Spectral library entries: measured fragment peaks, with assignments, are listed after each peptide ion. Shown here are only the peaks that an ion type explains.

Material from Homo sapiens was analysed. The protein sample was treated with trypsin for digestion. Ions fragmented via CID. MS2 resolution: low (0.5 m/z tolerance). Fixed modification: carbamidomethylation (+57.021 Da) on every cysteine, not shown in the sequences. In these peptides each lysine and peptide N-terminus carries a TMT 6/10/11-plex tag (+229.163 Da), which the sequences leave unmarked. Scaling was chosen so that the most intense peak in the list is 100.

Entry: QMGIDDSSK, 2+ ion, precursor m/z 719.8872
330.24 19 a1
358.24 35 b1
359.08 7 b1 M+1
463.43 6 y2
489.18 18 b2
529.10 19 b3-NH3
546.17 13 b3
547.09 5 b3 M+1
550.20 97 y3
551.20 18 y3 M+1
641.28 7 b4-H2O
647.34 5 y4-H2O
659.43 25 b4
660.43 11 b4 M+1
665.25 55 y4
666.30 12 y4 M+1
711.11 100 prec-H2O(2+)
774.45 50 b5
775.44 15 b5 M+1
780.50 24 y5
872.46 6 b6-NH3
889.40 61 b6
890.42 12 b6 M+1
893.47 8 y6
950.44 23 y7
951.53 12 y7 M+1
976.28 6 b7
1081.43 36 y8
1082.48 15 y8 M+1
Reliability: confident

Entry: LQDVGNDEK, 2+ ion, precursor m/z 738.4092
343.13 7 b1
376.14 30 y1
471.05 7 b2
505.19 75 y2
506.04 5 y2 M+1
568.97 14 b3-NH3
586.26 100 b3
587.14 14 b3 M+1
602.17 5 y3-H2O
620.08 7 y3
685.14 30 b4
686.18 7 b4 M+1
729.48 45 prec-H2O(2+)
791.22 25 y5
792.12 5 y5 M+1
890.33 71 y6
891.19 29 y6 M+1
971.16 79 b7
972.12 32 b7 M+1
1005.25 22 y7
1100.32 8 b8
1133.30 8 y8
Reliability: confident

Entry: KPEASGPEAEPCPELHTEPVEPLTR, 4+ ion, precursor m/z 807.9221
486.20 62 y4
514.72 16 b6(2+)
714.33 10 y6
728.05 100 b10(2+)
730.28 38 b16(3+)
776.27 62 b11(2+)
940.42 47 y8
969.50 31 b14(2+)
987.98 17 y17(2+)
1041.53 27 y9
1042.36 11 y9 M+1
1100.98 12 y19(2+)
1178.45 18 y10
1179.47 10 y10 M+1
1454.58 11 b10
Reliability: confident

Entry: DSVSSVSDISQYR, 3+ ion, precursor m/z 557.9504
175.04 9 y1
338.13 83 y2
393.68 97 b6-H2O(2+)
402.73 86 b6(2+)
434.65 29 y7(2+)
446.19 49 b7(2+)
466.09 42 y3
467.26 5 y3 M+1
531.23 21 b3
532.28 4 b3 M+1
551.80 34 prec-H2O(3+)
553.15 72 y4
554.28 9 y4 M+1
600.21 5 b4-H2O
603.75 100 b10(2+)
618.20 7 b4
658.77 15 b11-H2O(2+)
666.27 39 y5
667.61 40 b11(2+)
705.11 27 b5
706.19 4 b5 M+1
749.23 74 b12(2+)
781.40 45 y6
804.35 46 b6
868.26 88 y7
869.33 15 y7 M+1
891.34 10 b7
1006.30 62 b8
1007.27 15 b8 M+1
Reliability: confident